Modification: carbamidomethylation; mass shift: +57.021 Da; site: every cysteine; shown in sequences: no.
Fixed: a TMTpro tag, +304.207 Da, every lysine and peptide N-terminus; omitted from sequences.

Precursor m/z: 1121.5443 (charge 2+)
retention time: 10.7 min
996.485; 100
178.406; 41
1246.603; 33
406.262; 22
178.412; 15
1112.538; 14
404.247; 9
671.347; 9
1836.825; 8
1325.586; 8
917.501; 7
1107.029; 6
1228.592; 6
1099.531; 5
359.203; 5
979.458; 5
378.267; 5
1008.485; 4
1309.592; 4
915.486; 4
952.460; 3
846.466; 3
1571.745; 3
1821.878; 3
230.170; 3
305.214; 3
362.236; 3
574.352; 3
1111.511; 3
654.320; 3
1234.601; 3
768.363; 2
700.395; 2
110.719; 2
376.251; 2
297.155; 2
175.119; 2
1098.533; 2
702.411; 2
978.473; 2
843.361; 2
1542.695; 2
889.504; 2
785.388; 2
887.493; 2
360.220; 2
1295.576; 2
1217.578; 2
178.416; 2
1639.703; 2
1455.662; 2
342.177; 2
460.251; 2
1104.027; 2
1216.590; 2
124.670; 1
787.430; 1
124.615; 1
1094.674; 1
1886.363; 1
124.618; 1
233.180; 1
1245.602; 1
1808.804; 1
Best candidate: none found
Neutral mass: 2241.074 Da

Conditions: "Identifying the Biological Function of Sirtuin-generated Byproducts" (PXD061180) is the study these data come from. Sample organism: Homo sapiens. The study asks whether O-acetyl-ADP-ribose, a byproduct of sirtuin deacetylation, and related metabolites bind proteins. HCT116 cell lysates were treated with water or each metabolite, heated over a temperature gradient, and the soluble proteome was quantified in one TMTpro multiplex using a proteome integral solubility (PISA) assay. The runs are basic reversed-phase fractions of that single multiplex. Protease: trypsin. Mass spectrometer: Orbitrap Fusion Lumos. Fragmentation method: HCD.